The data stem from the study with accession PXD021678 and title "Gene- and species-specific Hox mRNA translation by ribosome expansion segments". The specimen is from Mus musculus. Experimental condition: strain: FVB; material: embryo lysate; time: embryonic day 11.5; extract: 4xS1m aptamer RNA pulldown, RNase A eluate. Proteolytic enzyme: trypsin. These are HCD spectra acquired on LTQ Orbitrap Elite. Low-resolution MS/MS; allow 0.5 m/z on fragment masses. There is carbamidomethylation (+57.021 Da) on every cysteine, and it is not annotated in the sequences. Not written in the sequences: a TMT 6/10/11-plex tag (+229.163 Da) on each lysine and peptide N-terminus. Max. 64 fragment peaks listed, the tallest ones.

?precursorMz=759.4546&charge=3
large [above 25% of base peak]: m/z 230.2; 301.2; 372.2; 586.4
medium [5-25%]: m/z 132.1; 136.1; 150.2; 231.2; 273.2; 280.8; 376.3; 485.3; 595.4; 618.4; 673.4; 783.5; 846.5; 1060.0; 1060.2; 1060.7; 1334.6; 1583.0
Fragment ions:
273.2,a1
301.2,b1
372.2,b2
376.3,y1
485.3,b3
586.4,b4
595.4,y6^2
618.4,y3
673.4,b5
Proposed peptide: AAITSIWDKVDLEK 0.99
Modified residues: only the fixed ones | Theoretical neutral mass: 2275.3396 Da | Precursor mass error: +1.0 ppm | Matched intensity: 45% | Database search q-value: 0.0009 | Neutral mass: 2275.342 Da | Residues whose order the peaks leave open: I6-D8, K9-D11, L12-E13